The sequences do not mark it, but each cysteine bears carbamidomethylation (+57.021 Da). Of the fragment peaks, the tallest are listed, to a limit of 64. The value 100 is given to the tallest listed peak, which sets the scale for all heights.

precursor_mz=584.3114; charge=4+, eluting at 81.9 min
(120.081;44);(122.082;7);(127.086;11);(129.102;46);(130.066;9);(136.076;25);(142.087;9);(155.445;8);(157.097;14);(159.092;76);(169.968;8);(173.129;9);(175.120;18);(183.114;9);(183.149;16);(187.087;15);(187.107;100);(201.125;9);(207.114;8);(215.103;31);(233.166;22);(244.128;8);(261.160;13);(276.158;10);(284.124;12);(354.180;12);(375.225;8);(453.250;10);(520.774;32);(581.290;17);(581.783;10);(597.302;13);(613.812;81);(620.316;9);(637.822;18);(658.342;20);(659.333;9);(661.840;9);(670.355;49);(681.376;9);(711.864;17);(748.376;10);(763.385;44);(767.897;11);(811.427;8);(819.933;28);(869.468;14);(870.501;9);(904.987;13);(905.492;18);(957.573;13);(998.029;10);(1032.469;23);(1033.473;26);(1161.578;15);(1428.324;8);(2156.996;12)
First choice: VGSPNAAVLWLWSSHNRVNAR [0.99]
Modifications: none
Elemental formula: C104H160N34O28
Error: +1.0 ppm
Intensity explained: 43%
Taxon: Homo sapiens
Observed mass: 2333.216 Da
Residues whose order the peaks leave open: V1-G2, P4-A6, S13-A20
What each peak is:
(120.081;44) n/a;(122.082;7) n/a;(127.086;11) n/a;(129.102;46) a2;(130.066;9) n/a;(136.076;25) n/a;(142.087;9) n/a;(155.445;8) n/a;(157.097;14) b2;(159.092;76) W immonium;(169.968;8) n/a;(173.129;9) n/a;(175.120;18) y1;(183.114;9) n/a;(183.149;16) n/a;(187.087;15) n/a;(187.107;100) n/a;(201.125;9) n/a;(207.114;8) n/a;(215.103;31) n/a;(233.166;22) n/a;(244.128;8) b3;(261.160;13) n/a;(276.158;10) n/a;(284.124;12) n/a;(354.180;12) internal-PNAA;(375.225;8) n/a;(453.250;10) n/a;(520.774;32) y9++;(581.290;17) n/a;(581.783;10) n/a;(597.302;13) b7;(613.812;81) y10++;(620.316;9) n/a;(637.822;18) n/a;(658.342;20) n/a;(659.333;9) n/a;(661.840;9) y11-NH3++;(670.355;49) y11++;(681.376;9) n/a;(711.864;17) n/a;(748.376;10) n/a;(763.385;44) y12++;(767.897;11) n/a;(811.427;8) y13-NH3++;(819.933;28) y13++;(869.468;14) y14++;(870.501;9) n/a;(904.987;13) y15++;(905.492;18) y15++ 13C;(957.573;13) n/a;(998.029;10) n/a;(1032.469;23) n/a;(1033.473;26) n/a;(1161.578;15) n/a;(1428.324;8) n/a;(2156.996;12) n/a

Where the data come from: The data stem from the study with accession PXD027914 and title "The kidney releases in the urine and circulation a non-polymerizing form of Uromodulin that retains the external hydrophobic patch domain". Origin (species): Homo sapiens. Proteolytic enzyme: trypsin. Fragmentation by HCD.